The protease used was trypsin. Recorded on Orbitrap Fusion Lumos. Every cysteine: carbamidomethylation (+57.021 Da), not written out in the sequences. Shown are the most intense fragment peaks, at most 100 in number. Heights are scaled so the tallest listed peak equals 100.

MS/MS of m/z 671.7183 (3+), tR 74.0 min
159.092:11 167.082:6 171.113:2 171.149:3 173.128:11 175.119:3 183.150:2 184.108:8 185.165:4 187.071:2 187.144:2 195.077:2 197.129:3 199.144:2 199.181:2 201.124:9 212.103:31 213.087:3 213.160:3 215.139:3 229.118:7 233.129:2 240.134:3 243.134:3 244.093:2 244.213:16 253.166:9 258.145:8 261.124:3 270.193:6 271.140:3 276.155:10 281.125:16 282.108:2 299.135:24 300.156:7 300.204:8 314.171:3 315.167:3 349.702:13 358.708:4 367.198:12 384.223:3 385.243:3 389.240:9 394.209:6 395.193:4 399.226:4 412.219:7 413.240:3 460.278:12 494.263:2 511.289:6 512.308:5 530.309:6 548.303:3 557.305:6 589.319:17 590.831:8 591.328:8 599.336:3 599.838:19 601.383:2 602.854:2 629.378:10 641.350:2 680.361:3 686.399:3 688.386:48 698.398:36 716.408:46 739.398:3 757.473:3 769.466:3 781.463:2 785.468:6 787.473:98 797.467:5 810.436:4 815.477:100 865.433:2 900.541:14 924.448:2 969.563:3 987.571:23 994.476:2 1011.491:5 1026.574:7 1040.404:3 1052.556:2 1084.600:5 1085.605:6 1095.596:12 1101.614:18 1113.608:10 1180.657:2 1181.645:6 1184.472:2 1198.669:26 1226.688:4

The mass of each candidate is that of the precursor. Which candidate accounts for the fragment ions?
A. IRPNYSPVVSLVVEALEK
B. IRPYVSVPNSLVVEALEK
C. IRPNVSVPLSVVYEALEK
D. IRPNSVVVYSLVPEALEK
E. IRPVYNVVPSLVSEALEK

Option B, IRPYVSVPNSLVVEALEK.

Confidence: 99%
Ions assigned:
mz,ion
276.155,y2
389.240,y3
460.278,y4
589.319,y5
688.386,y6
900.541,y8
987.571,y9
1101.614,y10
1198.669,y11
599.838,y11^2
270.193,b2
530.309,b4
629.378,b5
716.408,b6
358.708,b6^2
815.477,b7
1026.574,b9
1113.608,b10
557.305,b10^2
1226.688,b11
258.145,y2-H2O
969.563,y9-H2O
1180.657,y11-H2O
1181.645,y11-NH3
590.831,y11-H2O^2
591.328,y11-NH3^2
253.166,b2-NH3
175.119,b3-H2O^2
698.398,b6-H2O
349.702,b6-H2O^2
797.467,b7-H2O
1095.596,b10-H2O
548.303,b10-H2O^2
601.383,a5
1085.605,a10
171.149,internal-VV-CO
173.128,internal-SL-CO
184.108,internal-PN-CO
185.165,internal-LV-CO
197.129,internal-VP
199.144,internal-VV
201.124,internal-SL
212.103,internal-PN
213.160,internal-LV
215.139,internal-LE-CO
229.118,internal-VE
233.129,internal-PY-CO
243.134,internal-LE
261.124,internal-PY
281.125,internal-PNS-H2O
299.135,internal-PNS
300.156,internal-VEA
314.171,internal-EAL
315.167,internal-NSL
399.226,internal-VVEA
412.219,internal-PNSL
413.240,internal-VEAL
511.289,internal-PNSLV